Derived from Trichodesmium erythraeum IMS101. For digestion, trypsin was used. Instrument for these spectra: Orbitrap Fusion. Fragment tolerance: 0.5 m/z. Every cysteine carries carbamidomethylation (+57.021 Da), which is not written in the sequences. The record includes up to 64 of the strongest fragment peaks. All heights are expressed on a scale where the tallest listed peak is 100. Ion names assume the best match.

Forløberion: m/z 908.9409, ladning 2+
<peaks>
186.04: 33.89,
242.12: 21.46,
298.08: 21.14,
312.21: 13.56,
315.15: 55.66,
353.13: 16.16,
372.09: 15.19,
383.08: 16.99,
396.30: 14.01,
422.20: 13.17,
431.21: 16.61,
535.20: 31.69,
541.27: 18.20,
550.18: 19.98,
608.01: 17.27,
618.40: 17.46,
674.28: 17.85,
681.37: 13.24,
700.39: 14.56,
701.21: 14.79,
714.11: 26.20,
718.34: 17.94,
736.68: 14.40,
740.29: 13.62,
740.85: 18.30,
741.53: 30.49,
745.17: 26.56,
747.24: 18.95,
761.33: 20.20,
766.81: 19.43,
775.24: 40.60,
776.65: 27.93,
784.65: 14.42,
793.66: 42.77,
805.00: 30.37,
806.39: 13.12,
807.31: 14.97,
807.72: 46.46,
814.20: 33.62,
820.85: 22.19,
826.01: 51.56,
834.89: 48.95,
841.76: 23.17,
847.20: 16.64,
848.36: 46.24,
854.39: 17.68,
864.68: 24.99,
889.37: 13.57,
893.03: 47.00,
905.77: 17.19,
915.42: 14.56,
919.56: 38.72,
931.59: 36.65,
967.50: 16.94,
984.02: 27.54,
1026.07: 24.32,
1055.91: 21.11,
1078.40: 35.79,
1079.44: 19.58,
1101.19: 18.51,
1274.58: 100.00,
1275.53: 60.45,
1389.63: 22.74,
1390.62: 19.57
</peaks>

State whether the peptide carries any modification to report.
No, nothing to report.

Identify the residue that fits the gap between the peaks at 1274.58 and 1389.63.
Between the peaks lies a gap of 115.05, matching aspartate (D), for which the residue mass is 115.03.

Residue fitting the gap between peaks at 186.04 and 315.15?
Taking the difference yields 129.11, in agreement with glutamate (E), residue mass 129.04.

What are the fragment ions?
ion	m/z
y3	422.20
y4	535.20
y6	747.24
y7	848.36
y9	1078.40
y11	1274.58
y12	1389.63
b2	186.04
b3	315.15
b8	854.39
b3-NH3	298.08
y9 isotope	1079.44
y11 isotope	1275.53
y12 isotope	1390.62

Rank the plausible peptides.
1. GQEIDPVDDTLVICSR | high, 99%